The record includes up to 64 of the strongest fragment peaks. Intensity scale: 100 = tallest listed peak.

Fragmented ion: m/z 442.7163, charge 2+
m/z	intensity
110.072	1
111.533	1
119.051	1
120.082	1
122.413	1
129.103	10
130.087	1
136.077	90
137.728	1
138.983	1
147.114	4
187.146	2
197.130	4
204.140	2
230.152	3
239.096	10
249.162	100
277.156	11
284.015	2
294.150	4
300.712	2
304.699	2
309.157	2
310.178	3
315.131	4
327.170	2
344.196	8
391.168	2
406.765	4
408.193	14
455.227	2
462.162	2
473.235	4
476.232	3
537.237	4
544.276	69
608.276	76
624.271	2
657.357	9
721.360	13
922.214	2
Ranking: {"YIAENM[Oxidation]K": "99%"}
PTMs: oxidation on M6
Formula: C38H61N9O13S
Bond coverage: 6 of 6
From protein: Neuronal acetylcholine receptor subunit alpha-3 (CHRNA3, P32297)
Protein's organism: Homo sapiens
Stretches of unproven order: none
Annotated peaks:
129.10,y1-H2O+
130.09,y1-NH3+
136.08,Imm-Y
147.11,y1+
230.15,y2-CH4SO+
249.16,a2+
277.16,b2+
294.15,y2+
315.13,internal AEN
344.20,y3-CH4SO+
391.17,y3-NH3+
408.19,y3+
537.24,y4+
544.28,y5-CH4SO+
608.28,y5+
657.36,y6-CH4SO+
721.36,y6+

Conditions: This sample is of Homo sapiens origin. Digestion enzyme: trypsin. The fragments were produced by HCD.